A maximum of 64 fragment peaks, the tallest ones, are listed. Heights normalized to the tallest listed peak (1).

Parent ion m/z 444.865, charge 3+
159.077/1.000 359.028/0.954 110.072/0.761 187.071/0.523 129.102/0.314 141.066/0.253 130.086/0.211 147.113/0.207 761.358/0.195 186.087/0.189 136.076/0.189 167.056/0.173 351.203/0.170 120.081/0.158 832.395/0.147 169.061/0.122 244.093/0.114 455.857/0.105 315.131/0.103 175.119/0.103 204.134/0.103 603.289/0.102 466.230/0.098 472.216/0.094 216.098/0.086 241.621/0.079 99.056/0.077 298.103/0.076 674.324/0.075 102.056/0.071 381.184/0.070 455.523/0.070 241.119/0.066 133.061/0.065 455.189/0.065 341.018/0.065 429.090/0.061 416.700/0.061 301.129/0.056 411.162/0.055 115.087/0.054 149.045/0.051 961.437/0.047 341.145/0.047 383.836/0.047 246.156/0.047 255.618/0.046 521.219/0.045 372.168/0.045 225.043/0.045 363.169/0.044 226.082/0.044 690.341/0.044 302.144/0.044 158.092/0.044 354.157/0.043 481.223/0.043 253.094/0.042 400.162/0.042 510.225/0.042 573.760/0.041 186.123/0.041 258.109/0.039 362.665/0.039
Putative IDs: {"DAANEASAHDFGK": "99%"}
Modifications: none | Calculated monoisotopic mass: 1331.5742 Da | Matched intensity: 64% | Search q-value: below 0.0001 | Source protein: Glucose-1-phosphate adenylyltransferase (glgC, Q1DC47) | Position in protein: 212-224 | Observed mass: 1331.573 Da
Marked peaks:
159.077/1.000[a2] 359.028/0.954[n/a] 110.072/0.761[imm H] 187.071/0.523[b2] 129.102/0.314[y1-H2O] 141.066/0.253[n/a] 130.086/0.211[y1-NH3] 147.113/0.207[y1] 761.358/0.195[y7] 186.087/0.189[internal AN] 136.076/0.189[n/a] 167.056/0.173[n/a] 351.203/0.170[y3] 120.081/0.158[imm F] 832.395/0.147[y8] 169.061/0.122[b2-H2O] 244.093/0.114[internal NE] 455.857/0.105[n/a] 315.131/0.103[internal ANE] 175.119/0.103[n/a] 204.134/0.103[y2] 603.289/0.102[y5] 466.230/0.098[y4] 472.216/0.094[y9-H2O++] 216.098/0.086[internal NE-CO] 241.621/0.079[n/a] 99.056/0.077[n/a] 298.103/0.076[n/a] 674.324/0.075[y6] 102.056/0.071[imm E] 381.184/0.070[y7++] 455.523/0.070[n/a] 241.119/0.066[n/a] 133.061/0.065[n/a] 455.189/0.065[n/a] 341.018/0.065[n/a] 429.090/0.061[n/a] 416.700/0.061[y8++] 301.129/0.056[n/a] 411.162/0.055[internal SAHD] 115.087/0.054[n/a] 149.045/0.051[n/a] 961.437/0.047[y9] 341.145/0.047[n/a] 383.836/0.047[n/a] 246.156/0.047[n/a] 255.618/0.046[n/a] 521.219/0.045[n/a] 372.168/0.045[n/a] 225.043/0.045[n/a] 363.169/0.044[n/a] 226.082/0.044[internal NE-H2O] 690.341/0.044[n/a] 302.144/0.044[y5++] 158.092/0.044[internal AN-CO] 354.157/0.043[n/a] 481.223/0.043[y9++] 253.094/0.042[internal HD] 400.162/0.042[internal HDF] 510.225/0.042[n/a] 573.760/0.041[y11++] 186.123/0.041[y2-H2O] 258.109/0.039[b3] 362.665/0.039[n/a]

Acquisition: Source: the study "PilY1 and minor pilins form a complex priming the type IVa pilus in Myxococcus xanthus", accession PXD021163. Organism(s): Myxococcus xanthus DK 1622. Experimental condition: strain: DK1622 derivative. Digestion of the proteins employed trypsin. Instrument: Q Exactive.